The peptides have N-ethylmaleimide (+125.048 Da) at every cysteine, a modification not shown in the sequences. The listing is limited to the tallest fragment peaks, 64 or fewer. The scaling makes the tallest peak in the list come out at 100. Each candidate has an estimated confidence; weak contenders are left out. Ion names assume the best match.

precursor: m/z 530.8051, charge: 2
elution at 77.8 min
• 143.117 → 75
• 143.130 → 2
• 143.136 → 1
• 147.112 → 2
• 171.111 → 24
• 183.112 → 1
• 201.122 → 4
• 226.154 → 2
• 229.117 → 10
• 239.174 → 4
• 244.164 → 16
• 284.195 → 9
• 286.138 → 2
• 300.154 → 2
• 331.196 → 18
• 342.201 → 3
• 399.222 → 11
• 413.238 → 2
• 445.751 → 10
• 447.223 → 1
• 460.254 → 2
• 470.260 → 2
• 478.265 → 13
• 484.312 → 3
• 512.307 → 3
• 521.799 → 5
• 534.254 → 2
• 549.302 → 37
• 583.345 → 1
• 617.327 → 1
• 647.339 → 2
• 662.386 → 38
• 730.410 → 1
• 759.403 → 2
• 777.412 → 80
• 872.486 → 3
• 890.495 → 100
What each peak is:
143.117	a_2
147.112	y_1
171.111	b_2
201.122	internal LD-CO
226.154	y_2-H2O
229.117	internal LD
244.164	y_2
284.195	b_3
300.154	internal DIA
331.196	y_3
342.201	internal ILD
399.222	b_4
413.238	internal LDIA
445.751	y_8++
447.223	internal DIAF
460.254	y_4-H2O
478.265	y_4
484.312	a_5
512.307	b_5
521.799	precursor-H2O++
549.302	y_5
583.345	b_6
662.386	y_6
730.410	b_7
759.403	y_7-H2O
777.412	y_7
872.486	y_8-H2O
890.495	y_8
Putative peptide: GILDIAFSPK [very strong, 99%]
PTMs: none
Elemental formula: C50H81N11O14
Precursor error: -0.8 ppm
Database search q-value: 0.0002
Observed mass: 1059.596 Da

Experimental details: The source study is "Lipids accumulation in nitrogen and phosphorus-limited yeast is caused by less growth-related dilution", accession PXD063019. The study's record names Yarrowia lipolytica and Rhodotorula toruloides. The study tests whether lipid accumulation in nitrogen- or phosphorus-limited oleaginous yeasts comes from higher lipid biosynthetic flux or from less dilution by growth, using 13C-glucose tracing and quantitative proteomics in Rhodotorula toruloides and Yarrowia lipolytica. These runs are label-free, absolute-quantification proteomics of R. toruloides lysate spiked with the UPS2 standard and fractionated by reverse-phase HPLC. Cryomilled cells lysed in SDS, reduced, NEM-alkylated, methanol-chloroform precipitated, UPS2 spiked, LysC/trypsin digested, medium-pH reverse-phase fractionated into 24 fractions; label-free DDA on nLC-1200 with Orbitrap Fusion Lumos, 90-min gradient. Proteolysis was carried out with trypsin. For these spectra the fragmentation method was HCD.